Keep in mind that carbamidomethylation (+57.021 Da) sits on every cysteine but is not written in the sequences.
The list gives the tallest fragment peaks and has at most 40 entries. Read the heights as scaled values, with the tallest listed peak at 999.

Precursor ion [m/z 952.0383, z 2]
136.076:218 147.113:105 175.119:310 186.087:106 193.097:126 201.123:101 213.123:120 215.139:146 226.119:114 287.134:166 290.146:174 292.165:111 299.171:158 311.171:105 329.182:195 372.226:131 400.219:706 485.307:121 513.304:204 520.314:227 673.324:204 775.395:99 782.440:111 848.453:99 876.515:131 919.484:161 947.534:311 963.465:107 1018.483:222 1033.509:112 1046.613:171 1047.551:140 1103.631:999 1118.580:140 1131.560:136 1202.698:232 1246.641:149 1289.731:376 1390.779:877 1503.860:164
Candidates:
#1 LTNAITSVGVAELSTSVLK: 99%
Modifications: none
Explained intensity: 64%
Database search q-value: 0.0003
Neutral mass: 1902.062 Da
Residues whose order the peaks leave open: L1-T2, A11-L18
Peak identities: y1+ at 147.113, int NA at 186.087, int LS at 201.123, b2+ at 215.139, int TNA at 287.134, int NAI at 299.171, b3-H2O+ at 311.171, b3+ at 329.182, a4+ at 372.226, b4+ at 400.219, a5+ at 485.307, b5+ at 513.304, b8-H2O+ at 782.440, y9+ at 947.534, y10+ at 1046.613, y11+ at 1103.631, y12+ at 1202.698, y13+ at 1289.731, y14+ at 1390.779, y15+ at 1503.860

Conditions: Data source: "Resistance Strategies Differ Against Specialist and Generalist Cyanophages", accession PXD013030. Recorded for this sample: organism: Synechococcus; treatment: cyanophage infection. The sample was digested using trypsin. The mass spectrometer used was Q Exactive, with HCD as the fragmentation method.